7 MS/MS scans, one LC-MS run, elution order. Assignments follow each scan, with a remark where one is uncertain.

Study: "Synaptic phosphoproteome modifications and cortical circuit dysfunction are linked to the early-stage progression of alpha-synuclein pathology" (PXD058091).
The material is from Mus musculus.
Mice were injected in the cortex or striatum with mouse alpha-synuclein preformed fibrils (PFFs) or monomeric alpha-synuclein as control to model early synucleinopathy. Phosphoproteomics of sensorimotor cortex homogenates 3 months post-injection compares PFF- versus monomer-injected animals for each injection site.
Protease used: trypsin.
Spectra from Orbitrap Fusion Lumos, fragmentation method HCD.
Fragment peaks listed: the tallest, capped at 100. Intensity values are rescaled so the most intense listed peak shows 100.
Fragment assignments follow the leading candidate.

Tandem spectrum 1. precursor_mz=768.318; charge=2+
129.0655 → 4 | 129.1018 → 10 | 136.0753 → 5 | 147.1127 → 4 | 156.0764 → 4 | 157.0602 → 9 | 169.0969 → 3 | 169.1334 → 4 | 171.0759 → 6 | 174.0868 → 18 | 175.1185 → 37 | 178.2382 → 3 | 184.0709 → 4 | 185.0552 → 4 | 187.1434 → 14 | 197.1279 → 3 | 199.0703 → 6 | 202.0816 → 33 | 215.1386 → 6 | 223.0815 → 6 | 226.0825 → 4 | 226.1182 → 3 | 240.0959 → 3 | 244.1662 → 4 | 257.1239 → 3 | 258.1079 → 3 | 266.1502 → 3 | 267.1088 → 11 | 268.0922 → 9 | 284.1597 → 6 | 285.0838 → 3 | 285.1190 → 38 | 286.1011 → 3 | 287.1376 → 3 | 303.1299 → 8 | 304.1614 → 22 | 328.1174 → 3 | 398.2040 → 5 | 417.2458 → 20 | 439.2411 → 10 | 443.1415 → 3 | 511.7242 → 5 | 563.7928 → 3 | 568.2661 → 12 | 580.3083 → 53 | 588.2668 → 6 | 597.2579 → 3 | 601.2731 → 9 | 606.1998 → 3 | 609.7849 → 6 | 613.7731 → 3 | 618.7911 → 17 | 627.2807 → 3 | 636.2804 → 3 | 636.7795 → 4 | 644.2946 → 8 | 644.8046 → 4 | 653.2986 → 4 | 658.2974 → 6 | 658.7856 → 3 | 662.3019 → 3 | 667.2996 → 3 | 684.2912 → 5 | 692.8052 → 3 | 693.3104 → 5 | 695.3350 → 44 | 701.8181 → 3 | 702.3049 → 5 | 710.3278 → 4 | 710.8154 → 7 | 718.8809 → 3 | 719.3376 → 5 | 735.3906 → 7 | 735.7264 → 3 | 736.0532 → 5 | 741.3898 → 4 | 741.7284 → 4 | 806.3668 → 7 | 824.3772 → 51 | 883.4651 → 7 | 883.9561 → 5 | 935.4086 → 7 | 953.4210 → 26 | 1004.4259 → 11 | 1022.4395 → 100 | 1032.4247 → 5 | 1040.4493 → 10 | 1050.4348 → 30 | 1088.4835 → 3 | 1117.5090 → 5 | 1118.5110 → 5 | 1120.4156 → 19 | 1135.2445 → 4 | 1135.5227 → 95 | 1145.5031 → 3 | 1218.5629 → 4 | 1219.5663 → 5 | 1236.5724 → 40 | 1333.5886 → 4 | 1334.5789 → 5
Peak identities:
* 1022.4395 = y8-H3PO4
* 1135.5227 = y9-H3PO4
* 580.3083 = y4
* 824.3772 = y6
* 695.3350 = y5
* 1236.5724 = y10-H3PO4
* 285.1190 = b3-H2O
* 175.1185 = y1
* 202.0816 = b2
* 953.4210 = y7
* 304.1614 = y2
* 417.2458 = y3
* 1120.4156 = y8
* 174.0868 = a2
* 618.7911 = y10-H3PO4 2+
* 187.1434 = internal TL-CO
* 568.2661 = y9-H3PO4 2+
* 303.1299 = b3
* 935.4086 = y7-H2O
* 806.3668 = y6-H2O
* 215.1386 = internal TL
* 136.0753 = imm(Y)
* 511.7242 = y8-H3PO4 2+
* 398.2040 = b4-H2O
* 184.0709 = b2-H2O
* 185.0552 = b2-NH3
* 197.1279 = internal TL-H2O
* 662.3019 = y11-H3PO4 2+
* 286.1011 = b3-NH3
* 287.1376 = y2-NH3
Proposed peptide: NSTLS[Phospho]EEDYIER - 99%
Calculated mass: 1534.6188 Da; Bond coverage: 10 of 11; From protein: BCL2/adenovirus E1B 19 kDa protein-interacting protein 3 (Bnip3, O55003); Residues: 84-95

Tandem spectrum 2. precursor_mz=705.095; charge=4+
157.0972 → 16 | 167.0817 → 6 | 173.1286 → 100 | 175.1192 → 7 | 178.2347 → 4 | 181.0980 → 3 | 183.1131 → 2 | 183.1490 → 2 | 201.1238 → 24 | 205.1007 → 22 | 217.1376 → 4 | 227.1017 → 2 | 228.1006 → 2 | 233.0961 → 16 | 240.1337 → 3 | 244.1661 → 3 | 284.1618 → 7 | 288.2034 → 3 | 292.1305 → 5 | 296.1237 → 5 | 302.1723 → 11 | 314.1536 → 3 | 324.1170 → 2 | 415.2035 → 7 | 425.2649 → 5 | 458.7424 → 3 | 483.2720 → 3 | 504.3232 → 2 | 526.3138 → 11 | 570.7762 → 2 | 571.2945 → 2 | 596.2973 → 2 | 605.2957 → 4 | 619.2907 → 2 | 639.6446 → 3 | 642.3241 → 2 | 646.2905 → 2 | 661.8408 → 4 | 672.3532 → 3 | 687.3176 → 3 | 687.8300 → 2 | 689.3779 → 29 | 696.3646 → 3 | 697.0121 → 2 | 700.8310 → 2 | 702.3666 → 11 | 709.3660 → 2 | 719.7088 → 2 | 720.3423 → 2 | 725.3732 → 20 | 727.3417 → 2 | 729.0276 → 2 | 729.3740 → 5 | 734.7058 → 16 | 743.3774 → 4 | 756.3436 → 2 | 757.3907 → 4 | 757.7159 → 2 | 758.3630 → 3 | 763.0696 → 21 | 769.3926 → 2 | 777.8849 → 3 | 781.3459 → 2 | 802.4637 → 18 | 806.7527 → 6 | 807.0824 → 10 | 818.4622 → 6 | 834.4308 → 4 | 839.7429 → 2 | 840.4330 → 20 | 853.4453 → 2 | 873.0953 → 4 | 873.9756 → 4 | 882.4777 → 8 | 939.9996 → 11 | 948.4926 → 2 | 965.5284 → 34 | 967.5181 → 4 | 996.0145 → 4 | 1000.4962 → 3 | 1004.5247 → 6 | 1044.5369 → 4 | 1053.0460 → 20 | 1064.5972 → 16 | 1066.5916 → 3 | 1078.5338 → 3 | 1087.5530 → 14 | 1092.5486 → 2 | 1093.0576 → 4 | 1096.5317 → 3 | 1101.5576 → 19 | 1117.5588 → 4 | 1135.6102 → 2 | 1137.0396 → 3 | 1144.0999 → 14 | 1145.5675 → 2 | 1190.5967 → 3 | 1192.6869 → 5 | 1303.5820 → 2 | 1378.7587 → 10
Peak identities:
* 173.1286 = a2
* 965.5284 = y7
* 689.3779 = y5
* 201.1238 = b2
* 205.1007 = internal TM-CO
* 1053.0460 = y17 2+
* 802.4637 = y6
* 1064.5972 = y8
* 233.0961 = internal TM
* 1087.5530 = y18-H3PO4 2+
* 1144.0999 = y19-H3PO4 2+
* 302.1723 = b3
* 702.3666 = y17 3+
* 526.3138 = y4
* 939.9996 = y15 2+
* 1378.7587 = y11
* 882.4777 = y14 2+
* 415.2035 = b4-H2O
* 284.1618 = b3-H2O
* 175.1192 = y1
* 1004.5247 = y16 2+
* 425.2649 = y3
* 1192.6869 = y9
* 1044.5369 = y17-NH3 2+
* 873.0953 = y21 3+
* 996.0145 = y16-NH3 2+
* 873.9756 = y14-NH3 2+
* 483.2720 = y7 2+
* 672.3532 = y5-NH3
* 288.2034 = y2
* 948.4926 = y7-NH3
* 183.1131 = b2-H2O
* 504.3232 = internal KVYL
* 700.8310 = precursor-NH3 4+
Proposed peptide: TVTMIS[Phospho]PEDEQKGEKVYLYTHLR - 99%
Calculated mass: 2816.3456 Da; Bond coverage: 16 of 22

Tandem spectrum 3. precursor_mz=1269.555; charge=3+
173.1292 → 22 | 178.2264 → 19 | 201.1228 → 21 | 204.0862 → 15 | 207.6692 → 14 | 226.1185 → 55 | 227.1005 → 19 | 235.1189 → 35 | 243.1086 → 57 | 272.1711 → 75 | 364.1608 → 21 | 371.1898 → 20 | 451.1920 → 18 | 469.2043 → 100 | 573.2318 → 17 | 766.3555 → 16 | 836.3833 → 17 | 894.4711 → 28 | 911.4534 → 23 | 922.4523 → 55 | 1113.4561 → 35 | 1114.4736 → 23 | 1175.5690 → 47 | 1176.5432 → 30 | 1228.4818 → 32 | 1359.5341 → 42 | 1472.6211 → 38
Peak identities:
* 469.2043 = y4
* 243.1086 = y2
* 922.4523 = b9
* 1175.5690 = b12-H3PO4
* 1359.5341 = y11
* 1472.6211 = y12
* 1113.4561 = y9
* 235.1189 = internal PH
* 1228.4818 = y10
* 894.4711 = a9
* 173.1292 = internal SL-CO
* 364.1608 = internal HPE
* 201.1228 = internal SL
* 371.1898 = b4-H2O
* 227.1005 = internal PE
* 451.1920 = y4-H2O
Proposed peptide: TSLSLDAPHPSS[Phospho]PNSDNVGQLHIMDYNETHPEHS - 40%; or TSLSLDAPHPS[Phospho]SPNSDNVGQLHIMDYNETHPEHS - 10%; or something unlisted - 50%
Same sequence; the site is what is uncertain.

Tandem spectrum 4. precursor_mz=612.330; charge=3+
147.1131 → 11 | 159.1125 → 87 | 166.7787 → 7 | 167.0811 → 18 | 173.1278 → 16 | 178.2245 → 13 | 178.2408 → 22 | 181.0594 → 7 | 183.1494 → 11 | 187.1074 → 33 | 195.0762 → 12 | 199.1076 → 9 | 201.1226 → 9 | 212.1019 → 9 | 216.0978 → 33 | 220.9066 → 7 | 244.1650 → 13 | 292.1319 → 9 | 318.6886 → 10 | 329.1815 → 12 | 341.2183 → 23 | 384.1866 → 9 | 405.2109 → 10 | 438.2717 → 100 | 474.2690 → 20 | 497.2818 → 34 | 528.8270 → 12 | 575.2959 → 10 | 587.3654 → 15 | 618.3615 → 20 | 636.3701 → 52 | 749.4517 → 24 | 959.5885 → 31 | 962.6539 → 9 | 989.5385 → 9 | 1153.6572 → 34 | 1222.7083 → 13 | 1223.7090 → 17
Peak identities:
* 438.2717 = y4
* 159.1125 = a2
* 636.3701 = y6
* 187.1074 = b2
* 216.0978 = internal SQ
* 959.5885 = y9
* 749.4517 = y7
* 341.2183 = y3
* 618.3615 = y6-H2O
* 1223.7090 = y12-H3PO4 isotope
* 244.1650 = y2
* 1222.7083 = y12-H3PO4
* 329.1815 = internal SQL
* 528.8270 = y10 2+
* 147.1131 = y1
* 318.6886 = y6 2+
* 199.1076 = internal PT
* 384.1866 = b4-H2O
Proposed peptide: SVSQLPS[Phospho]PPLLPTPPPK - 90%; or SVS[Phospho]QLPSPPLLPTPPPK - 10%
Same sequence; the site is what is uncertain.
Calculated mass: 1833.9642 Da; Bond coverage: 9 of 16; From protein: Phosphatase and actin regulator 3 (Phactr3, Q8BYK5); Residues: 223-239

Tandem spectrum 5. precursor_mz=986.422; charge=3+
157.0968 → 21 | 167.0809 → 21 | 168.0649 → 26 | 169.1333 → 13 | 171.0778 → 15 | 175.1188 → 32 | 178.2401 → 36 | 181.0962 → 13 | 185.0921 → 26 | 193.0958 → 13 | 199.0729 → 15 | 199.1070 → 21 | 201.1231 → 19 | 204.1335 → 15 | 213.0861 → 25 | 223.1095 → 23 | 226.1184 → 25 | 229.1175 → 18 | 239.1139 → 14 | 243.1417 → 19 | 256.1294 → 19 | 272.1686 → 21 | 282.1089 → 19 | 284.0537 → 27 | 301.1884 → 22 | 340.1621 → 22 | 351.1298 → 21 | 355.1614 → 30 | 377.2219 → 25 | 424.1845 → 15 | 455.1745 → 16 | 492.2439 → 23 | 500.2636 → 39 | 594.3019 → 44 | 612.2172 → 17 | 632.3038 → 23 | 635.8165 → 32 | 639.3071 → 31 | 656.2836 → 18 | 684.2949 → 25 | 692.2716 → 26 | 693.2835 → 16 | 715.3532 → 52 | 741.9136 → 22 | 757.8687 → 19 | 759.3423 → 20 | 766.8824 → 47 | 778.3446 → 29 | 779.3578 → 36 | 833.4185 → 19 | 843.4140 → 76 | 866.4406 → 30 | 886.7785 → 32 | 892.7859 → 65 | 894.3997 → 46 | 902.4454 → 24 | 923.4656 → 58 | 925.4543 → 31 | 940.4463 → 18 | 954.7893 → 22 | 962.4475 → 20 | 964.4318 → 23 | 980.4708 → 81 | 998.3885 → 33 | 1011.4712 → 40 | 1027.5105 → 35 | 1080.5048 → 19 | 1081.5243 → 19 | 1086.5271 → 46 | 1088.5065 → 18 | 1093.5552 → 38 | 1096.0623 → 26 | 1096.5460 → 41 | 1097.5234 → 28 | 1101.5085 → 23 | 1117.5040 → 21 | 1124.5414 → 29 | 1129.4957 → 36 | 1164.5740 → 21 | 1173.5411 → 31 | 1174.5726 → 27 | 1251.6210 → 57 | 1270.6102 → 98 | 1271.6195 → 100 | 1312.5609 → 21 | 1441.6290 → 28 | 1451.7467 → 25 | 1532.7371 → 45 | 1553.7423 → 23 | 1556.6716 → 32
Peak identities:
* 1271.6195 = y12 isotope
* 1270.6102 = y12
* 923.4656 = y9
* 1086.5271 = y10
* 635.8165 = y12 2+
* 639.3071 = y5
* 1173.5411 = y11
* 866.4406 = y8
* 377.2219 = y3
* 492.2439 = y4
* 1117.5040 = b11-H3PO4
Proposed peptide: MKDSENKGASS[Phospho]PDMEPSYGGGLFDMVK - 40%; or MKDS[Phospho]ENKGASSPDMEPSYGGGLFDMVK - 35%; or MKDSENKGAS[Phospho]SPDMEPSYGGGLFDMVK - 15%
Same sequence; the site is what is uncertain.
From protein: Auxilin (Dnajc6, Q80TZ3); Residues: 26-52

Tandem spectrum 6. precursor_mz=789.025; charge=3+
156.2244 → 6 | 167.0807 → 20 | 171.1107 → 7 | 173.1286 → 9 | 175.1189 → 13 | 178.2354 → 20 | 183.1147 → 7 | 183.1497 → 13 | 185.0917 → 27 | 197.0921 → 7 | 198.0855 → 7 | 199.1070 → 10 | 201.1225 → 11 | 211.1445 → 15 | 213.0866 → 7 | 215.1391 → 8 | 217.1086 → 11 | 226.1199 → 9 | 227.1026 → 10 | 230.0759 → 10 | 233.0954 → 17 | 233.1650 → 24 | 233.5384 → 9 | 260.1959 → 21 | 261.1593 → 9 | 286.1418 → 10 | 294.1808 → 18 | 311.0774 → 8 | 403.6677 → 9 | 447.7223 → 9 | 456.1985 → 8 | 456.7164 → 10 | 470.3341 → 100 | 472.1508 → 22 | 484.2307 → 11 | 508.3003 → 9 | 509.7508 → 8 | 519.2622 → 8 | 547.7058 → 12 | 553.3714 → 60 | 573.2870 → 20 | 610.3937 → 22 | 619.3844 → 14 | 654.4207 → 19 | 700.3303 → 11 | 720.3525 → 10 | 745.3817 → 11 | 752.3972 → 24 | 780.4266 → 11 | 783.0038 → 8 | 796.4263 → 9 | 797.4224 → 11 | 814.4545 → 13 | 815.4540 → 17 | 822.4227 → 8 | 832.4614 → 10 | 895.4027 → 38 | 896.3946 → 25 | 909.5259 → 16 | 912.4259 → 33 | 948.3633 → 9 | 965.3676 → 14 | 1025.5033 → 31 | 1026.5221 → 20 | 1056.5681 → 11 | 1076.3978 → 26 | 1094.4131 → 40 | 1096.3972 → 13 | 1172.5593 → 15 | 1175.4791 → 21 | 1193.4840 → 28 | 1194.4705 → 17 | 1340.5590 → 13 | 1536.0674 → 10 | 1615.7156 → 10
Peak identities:
* 470.3341 = y4
* 553.3714 = y5-H3PO4
* 1094.4131 = b9
* 895.4027 = y7-NH3
* 912.4259 = y7
* 1025.5033 = y8
* 1193.4840 = b10
* 1076.3978 = b9-H2O
* 752.3972 = y6
* 233.1650 = internal FI-CO
* 472.1508 = b4-H2O
* 260.1959 = y2
* 1175.4791 = b10-H2O
* 654.4207 = y6-H3PO4
* 233.0954 = a2
* 1172.5593 = y9
* 211.1445 = internal PL
* 965.3676 = b8
* 814.4545 = y7-H3PO4
* 1340.5590 = b11
* 183.1497 = internal PL-CO
* 547.7058 = b9 2+
* 456.7164 = y7 2+
* 230.0759 = internal ND
* 261.1593 = internal FI
* 948.3633 = b15 2+
* 783.0038 = precursor-H2O 3+
Proposed peptide: EMNDMKDTEVFIC[Carbamidomethyl]TT[Phospho]PLLK - 95%
Calculated mass: 2364.0453 Da; Bond coverage: 8 of 18; From protein: 5'(3')-deoxyribonucleotidase, cytosolic type (Nt5c, Q9JM14); Residues: 88-106

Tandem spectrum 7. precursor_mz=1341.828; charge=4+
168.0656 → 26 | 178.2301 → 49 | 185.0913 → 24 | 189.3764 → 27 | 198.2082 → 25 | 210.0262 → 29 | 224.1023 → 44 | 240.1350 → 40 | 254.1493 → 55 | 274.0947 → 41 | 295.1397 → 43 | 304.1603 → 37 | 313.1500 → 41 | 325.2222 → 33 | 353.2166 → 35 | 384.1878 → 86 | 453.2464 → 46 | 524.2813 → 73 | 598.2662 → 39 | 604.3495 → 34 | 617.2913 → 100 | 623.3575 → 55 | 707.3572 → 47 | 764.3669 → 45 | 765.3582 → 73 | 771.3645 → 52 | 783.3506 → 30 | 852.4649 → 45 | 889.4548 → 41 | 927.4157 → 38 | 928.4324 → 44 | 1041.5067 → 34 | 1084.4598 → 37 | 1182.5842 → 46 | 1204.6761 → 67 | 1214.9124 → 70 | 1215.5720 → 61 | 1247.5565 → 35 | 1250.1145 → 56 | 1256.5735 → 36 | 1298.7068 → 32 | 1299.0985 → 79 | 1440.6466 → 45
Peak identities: none made
Proposed peptide: unassigned